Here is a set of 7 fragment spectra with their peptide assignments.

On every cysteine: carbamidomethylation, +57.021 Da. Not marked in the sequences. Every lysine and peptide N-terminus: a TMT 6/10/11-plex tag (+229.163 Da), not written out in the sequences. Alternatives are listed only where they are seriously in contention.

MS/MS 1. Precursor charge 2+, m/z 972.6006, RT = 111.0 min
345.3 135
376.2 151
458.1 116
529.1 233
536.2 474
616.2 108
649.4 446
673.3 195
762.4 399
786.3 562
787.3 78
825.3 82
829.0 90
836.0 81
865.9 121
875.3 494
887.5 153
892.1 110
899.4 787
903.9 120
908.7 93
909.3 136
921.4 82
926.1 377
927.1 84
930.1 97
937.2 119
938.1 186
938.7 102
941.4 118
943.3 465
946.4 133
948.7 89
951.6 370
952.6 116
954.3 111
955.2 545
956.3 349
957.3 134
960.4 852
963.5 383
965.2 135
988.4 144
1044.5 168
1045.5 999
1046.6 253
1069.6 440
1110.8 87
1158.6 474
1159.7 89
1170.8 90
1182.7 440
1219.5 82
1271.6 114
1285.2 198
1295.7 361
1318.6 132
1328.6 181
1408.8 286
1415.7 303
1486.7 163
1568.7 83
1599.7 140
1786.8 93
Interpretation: DIASGLIGLLLICK
Assignment confidence: secure, 99%
Calculated mass: 1943.1895 Da; Mass error: -1.5 ppm; Explained intensity: 59%; Bond coverage: 13 of 13; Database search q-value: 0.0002
Fragment ions: 1045.5 -> y7, 899.4 -> b7, 786.3 -> b6, 875.3 -> y5, 1158.6 -> y8, 536.2 -> y2, 649.4 -> y3, 1069.6 -> b9, 1182.7 -> b10, 762.4 -> y4, 963.5 -> precursor-H2O++, 1295.7 -> b11, 1415.7 -> y11, 1408.8 -> b12, 1046.6 -> y7 iso1, 529.1 -> b3, 673.3 -> b5, 1328.6 -> y10, 1486.7 -> y12, 376.2 -> y1, 988.4 -> y6, 1599.7 -> y13, 345.3 -> b1, 458.1 -> b2, 1271.6 -> y9, 616.2 -> b4, 1159.7 -> y8 iso1, 1568.7 -> b13, 787.3 -> b6 iso1

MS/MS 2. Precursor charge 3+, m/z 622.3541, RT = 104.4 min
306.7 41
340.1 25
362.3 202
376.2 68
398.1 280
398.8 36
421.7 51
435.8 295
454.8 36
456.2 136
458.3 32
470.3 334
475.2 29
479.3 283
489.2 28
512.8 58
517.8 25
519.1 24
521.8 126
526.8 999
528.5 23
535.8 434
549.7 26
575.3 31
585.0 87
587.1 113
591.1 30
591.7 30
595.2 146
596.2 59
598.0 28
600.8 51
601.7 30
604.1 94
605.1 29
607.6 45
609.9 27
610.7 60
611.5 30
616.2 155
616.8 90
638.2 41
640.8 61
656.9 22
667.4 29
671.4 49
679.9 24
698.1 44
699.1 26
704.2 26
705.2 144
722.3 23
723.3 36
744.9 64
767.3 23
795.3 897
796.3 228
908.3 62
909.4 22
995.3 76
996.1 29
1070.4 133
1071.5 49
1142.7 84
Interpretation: LDHQFSLPLEPALR
Assignment confidence: secure, 99%
Calculated mass: 1864.0410 Da; Mass error: -0.3 ppm; Explained intensity: 76%; Bond coverage: 9 of 13; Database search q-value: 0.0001
Fragment ions: 526.8 -> b7-H2O++, 795.3 -> y7, 535.8 -> b7++, 470.3 -> y12+++ or b6-H2O++, 435.8 -> b5++, 479.3 -> b6++, 398.1 -> y7++, 796.3 -> y7 iso1, 362.3 -> b4++, 616.2 -> precursor-H2O+++, 595.2 -> b3, 705.2 -> b10++ or b4-H2O, 456.2 -> y4, 1070.4 -> b7, 585.0 -> y5, 1142.7 -> y10, 908.3 -> y8, 640.8 -> b9++, 596.2 -> b3 iso1, 1071.5 -> b7 iso1, 698.1 -> y6, 454.8 -> y8++, 723.3 -> b4, 458.3 -> b2, 704.2 -> y12++, 699.1 -> y6 iso1, 909.4 -> y8 iso1

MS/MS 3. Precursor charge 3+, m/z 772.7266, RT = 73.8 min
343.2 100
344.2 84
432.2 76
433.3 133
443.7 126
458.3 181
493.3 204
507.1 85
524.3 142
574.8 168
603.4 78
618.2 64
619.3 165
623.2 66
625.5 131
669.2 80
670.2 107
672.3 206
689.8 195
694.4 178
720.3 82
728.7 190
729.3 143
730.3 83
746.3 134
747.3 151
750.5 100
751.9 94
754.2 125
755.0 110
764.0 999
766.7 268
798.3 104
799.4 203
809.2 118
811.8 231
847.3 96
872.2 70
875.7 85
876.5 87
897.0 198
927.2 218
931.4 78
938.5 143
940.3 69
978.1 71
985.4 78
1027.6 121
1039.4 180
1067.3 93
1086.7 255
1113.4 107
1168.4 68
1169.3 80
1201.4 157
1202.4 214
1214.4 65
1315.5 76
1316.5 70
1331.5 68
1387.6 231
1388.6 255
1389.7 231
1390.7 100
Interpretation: RGGVSAEVYTEEDAVSYVR
Assignment confidence: secure, 99%
Calculated mass: 2315.1596 Da; Mass error: -0.7 ppm; Explained intensity: 28%; Bond coverage: 9 of 18; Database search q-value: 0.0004
Fragment ions: 766.7 -> precursor-H2O+++, 811.8 -> b13++, 493.3 -> b8++, 897.0 -> b15++, 689.8 -> b11++, 694.4 -> y6, 574.8 -> b9++, 938.5 -> y8, 524.3 -> y4, 625.5 -> b10++, 809.2 -> y7, 847.3 -> b14++, 1067.3 -> y9, 669.2 -> b5-NH3, 985.4 -> b8, 940.3 -> b16++, 1331.5 -> y11, 1168.4 -> y10, 623.2 -> y5

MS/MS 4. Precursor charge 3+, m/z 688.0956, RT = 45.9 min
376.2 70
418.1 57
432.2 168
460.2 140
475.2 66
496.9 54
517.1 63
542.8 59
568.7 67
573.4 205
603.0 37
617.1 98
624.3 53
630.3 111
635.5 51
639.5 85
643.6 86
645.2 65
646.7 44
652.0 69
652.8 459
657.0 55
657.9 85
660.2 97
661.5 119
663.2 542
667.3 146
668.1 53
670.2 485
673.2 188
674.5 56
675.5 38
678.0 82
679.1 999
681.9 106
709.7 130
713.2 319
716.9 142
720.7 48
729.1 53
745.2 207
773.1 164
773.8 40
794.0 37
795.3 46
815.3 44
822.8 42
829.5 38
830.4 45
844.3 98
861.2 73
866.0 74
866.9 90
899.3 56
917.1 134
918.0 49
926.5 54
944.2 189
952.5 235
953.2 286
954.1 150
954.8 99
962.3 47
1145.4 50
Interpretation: TSVIVTSPESVKK
Assignment confidence: secure, 99%
Calculated mass: 2061.2654 Da; Mass error: -0.2 ppm; Explained intensity: 13%; Bond coverage: 7 of 12; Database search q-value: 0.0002
Fragment ions: 573.4 -> y6++, 667.3 -> y8++, 716.9 -> y9++, 460.2 -> y4++, 630.3 -> b4, 844.3 -> b12++, 617.1 -> y7++, 866.9 -> y12++, 376.2 -> y1

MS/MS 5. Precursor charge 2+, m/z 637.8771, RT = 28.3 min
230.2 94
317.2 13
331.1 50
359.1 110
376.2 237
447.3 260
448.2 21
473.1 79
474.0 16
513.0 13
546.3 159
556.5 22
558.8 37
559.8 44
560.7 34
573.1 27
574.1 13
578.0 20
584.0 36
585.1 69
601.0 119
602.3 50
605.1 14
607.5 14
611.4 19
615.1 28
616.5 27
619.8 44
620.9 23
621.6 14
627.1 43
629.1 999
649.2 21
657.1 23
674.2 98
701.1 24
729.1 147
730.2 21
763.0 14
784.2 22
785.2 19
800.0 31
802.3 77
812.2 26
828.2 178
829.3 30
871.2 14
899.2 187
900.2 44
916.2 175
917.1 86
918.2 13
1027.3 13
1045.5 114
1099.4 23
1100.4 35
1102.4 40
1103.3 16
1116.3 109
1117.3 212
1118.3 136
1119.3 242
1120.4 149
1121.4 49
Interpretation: ENQQVAK
Assignment confidence: secure, 99%
Calculated mass: 1273.7396 Da; Mass error: +0.0 ppm; Explained intensity: 62%; Bond coverage: 6 of 6; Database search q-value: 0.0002
Fragment ions: 629.1 -> precursor-H2O++, 447.3 -> y2, 376.2 -> y1, 899.2 -> b6, 828.2 -> b5, 916.2 -> y6, 546.3 -> y3, 729.1 -> b4, 601.0 -> b3, 359.1 -> b1, 674.2 -> y4, 917.1 -> y6 iso1, 473.1 -> b2, 802.3 -> y5, 331.1 -> a1, 900.2 -> b6 iso1, 584.0 -> b3-NH3, 829.3 -> b5 iso1, 573.1 -> a3, 657.1 -> y4-NH3, 784.2 -> y5-H2O, 448.2 -> y2 iso1, 730.2 -> b4 iso1, 474.0 -> b2 iso1

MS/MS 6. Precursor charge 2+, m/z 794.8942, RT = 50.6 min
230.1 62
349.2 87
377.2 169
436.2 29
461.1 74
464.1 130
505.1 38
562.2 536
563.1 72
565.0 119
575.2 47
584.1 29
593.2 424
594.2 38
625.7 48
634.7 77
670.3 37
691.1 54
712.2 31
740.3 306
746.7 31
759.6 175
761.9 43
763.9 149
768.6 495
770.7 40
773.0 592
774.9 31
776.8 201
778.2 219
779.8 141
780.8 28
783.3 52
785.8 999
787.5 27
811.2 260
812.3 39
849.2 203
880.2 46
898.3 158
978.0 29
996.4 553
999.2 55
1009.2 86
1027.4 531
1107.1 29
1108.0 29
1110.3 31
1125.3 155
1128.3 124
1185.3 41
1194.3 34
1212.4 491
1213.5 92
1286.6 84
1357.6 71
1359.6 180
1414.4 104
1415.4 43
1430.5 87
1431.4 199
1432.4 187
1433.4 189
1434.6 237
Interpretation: FSEFASETGTAGR
Assignment confidence: secure, 99%
Calculated mass: 1587.7732 Da; Mass error: +0.4 ppm; Explained intensity: 63%; Bond coverage: 12 of 12; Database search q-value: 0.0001
Fragment ions: 785.8 -> precursor-H2O++, 996.4 -> y10, 562.2 -> y6, 1027.4 -> b7, 1212.4 -> y12, 593.2 -> b3, 740.3 -> b4, 811.2 -> b5, 778.2 -> y8, 849.2 -> y9, 377.2 -> b1, 898.3 -> b6, 1125.3 -> y11, 464.1 -> b2, 1128.3 -> b8, 565.0 -> a3, 1414.4 -> b12, 1213.5 -> y12 iso1, 349.2 -> a1, 1286.6 -> b10, 461.1 -> y5, 1357.6 -> b11, 691.1 -> y7, 783.3 -> a5, 575.2 -> b3-H2O, 880.2 -> b6-H2O, 1415.4 -> b12 iso1, 1185.3 -> b9, 812.3 -> b5 iso1, 594.2 -> b3 iso1, 1110.3 -> b8-H2O, 712.2 -> a4, 436.2 -> a2

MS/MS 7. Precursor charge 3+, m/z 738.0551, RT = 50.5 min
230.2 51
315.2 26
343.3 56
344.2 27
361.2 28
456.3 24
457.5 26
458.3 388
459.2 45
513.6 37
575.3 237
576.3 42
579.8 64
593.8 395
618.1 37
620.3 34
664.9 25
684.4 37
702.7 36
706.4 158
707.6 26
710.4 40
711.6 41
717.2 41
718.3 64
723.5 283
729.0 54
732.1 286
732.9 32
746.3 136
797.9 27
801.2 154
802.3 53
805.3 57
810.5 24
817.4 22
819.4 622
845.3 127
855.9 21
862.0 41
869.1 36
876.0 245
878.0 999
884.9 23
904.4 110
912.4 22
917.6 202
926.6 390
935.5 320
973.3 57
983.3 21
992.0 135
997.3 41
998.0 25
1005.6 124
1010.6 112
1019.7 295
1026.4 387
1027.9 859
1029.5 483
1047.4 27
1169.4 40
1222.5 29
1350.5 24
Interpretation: LDCQVQGRPQPEITWR
Assignment confidence: secure, 99%
Calculated mass: 2211.1422 Da; Mass error: +0.6 ppm; Explained intensity: 66%; Bond coverage: 12 of 15; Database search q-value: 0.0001
Fragment ions: 878.0 -> y14++, 819.4 -> b12++, 593.8 -> b8++, 926.6 -> b14++, 458.3 -> b2, 1026.4 -> y8, 935.5 -> y15++, 1019.7 -> b15++, 732.1 -> precursor-H2O+++, 876.0 -> b13++, 575.3 -> y4, 917.6 -> b14-H2O++, 706.4 -> b10++, 801.2 -> y6, 746.3 -> b4, 845.3 -> b5, 1010.6 -> b15-H2O++, 973.3 -> b6, 802.3 -> y6 iso1, 459.2 -> b2 iso1, 576.3 -> y4 iso1, 513.6 -> y8++, 684.4 -> y11++, 620.3 -> y10++, 361.2 -> y2, 797.9 -> y13++, 315.2 -> a1, 912.4 -> y7-NH3

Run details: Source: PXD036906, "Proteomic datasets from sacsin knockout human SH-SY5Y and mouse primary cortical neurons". In terms of species, the sample is from Mus musculus. Cleaved with trypsin. Fragmentation: CID. Fragment tolerance: 0.5 m/z.